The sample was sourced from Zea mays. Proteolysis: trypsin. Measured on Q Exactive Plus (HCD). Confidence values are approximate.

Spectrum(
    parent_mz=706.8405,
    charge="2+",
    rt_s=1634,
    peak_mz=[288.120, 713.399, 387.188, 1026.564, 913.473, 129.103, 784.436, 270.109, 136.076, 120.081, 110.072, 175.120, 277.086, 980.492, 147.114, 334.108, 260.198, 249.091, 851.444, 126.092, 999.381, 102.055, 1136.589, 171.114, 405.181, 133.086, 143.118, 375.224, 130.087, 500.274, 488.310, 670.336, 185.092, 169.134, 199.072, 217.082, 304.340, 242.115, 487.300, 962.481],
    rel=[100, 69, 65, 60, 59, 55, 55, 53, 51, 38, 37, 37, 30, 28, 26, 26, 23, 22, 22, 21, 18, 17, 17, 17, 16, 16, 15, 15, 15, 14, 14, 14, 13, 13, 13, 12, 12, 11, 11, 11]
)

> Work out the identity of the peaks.
147.114 = y_1 +K, 260.198 = y_2 +L, 375.224 = y_3 +D, 488.310 = y_4 +I, 980.492 = y_8, 1136.589 = y_10 +GV, 277.086 = b_2 +M(+15.99)E, 334.108 = b_3 +G, 129.103 = y_1-H2O, 130.087 = y_1-NH3, 962.481 = y_8-H2O, 270.109 = b_3-CH4SO, 249.091 = a_2, 387.188 = internal GVET, 102.055 = imm E, 120.081 = imm F

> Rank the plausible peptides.
M(+15.99)EGVETFDIDLK (confidence 99%)

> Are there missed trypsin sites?
Zero missed sites.

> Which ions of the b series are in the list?
b2 and b3.

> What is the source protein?
Copper transport protein CCH (ZEAMMB73_Zm00001d016691, B6SQL3), residues 29 to 40 (not unique: other genes encoding it, 4).

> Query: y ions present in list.
y1, y2, y3, y4, y8 and y10.